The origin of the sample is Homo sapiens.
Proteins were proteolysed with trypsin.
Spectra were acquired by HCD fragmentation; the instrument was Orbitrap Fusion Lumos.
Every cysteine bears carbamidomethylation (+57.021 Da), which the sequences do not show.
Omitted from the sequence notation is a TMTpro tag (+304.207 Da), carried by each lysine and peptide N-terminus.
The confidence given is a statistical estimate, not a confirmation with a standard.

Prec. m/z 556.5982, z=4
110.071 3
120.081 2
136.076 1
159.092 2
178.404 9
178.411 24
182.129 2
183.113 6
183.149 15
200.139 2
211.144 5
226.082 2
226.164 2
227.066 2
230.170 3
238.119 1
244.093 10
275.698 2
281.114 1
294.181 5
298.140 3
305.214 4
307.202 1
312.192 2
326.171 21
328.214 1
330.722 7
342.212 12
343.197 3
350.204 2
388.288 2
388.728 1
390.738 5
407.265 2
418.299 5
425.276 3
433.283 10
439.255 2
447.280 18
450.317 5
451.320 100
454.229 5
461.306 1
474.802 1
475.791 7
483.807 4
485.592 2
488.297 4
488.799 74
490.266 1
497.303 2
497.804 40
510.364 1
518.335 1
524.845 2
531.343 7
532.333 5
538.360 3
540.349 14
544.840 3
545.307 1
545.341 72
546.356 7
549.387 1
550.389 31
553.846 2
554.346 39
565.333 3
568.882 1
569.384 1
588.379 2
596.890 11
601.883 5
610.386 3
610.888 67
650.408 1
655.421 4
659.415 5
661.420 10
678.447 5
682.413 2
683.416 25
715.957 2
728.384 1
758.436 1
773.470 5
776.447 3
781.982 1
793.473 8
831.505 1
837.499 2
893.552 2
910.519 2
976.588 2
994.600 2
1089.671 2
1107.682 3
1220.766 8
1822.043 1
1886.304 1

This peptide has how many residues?
14 residues.

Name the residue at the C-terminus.
Lysine, written K.

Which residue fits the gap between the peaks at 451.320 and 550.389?
The difference is 99.069, which corresponds to valine (V), residue mass 99.068.

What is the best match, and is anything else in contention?
LQHPLTILPIDQVK
Estimated confidence: 99%

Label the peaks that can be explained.
110.07: Imm-H | 183.15: internal PL-CO | 211.14: internal PL | 226.16: y1²⁺ | 244.09: internal DQ | 275.70: y2²⁺ | 294.18: internal PLT-H2O | 305.21: cleaved tag | 312.19: internal PLT | 326.17: internal PID | 342.21: b3²⁺ | 388.73: y4-NH3²⁺ | 390.74: b4²⁺ | 418.30: b1 | 425.28: internal PLTI | 439.26: internal LPID | 447.28: b5²⁺ | 451.32: y1 | 454.23: internal PIDQ | 488.80: b6-H2O²⁺ | 497.80: b6²⁺ | 538.36: internal PLTIL | 545.34: b7-H2O²⁺ | 546.36: b2 | 550.39: y2 | 554.35: b7²⁺ | 601.88: b8-H2O²⁺ | 610.89: b8²⁺ | 650.41: b9-H2O²⁺ | 655.42: a3 | 659.42: b9²⁺ | 661.42: y3-NH3 | 678.45: y3 | 683.42: b3 | 715.96: b10²⁺ | 773.47: b11²⁺ | 776.45: y4-NH3 | 793.47: y4 | 837.50: b12²⁺ | 893.55: b5 | 976.59: b6-H2O | 994.60: b6 | 1089.67: b7-H2O | 1107.68: b7 | 1220.77: b8

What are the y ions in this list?
y1, y2, y3 and y4.

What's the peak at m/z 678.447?
m/z 678.447 corresponds to y3, i.e. the last 3 residues (QVK), charge 1+.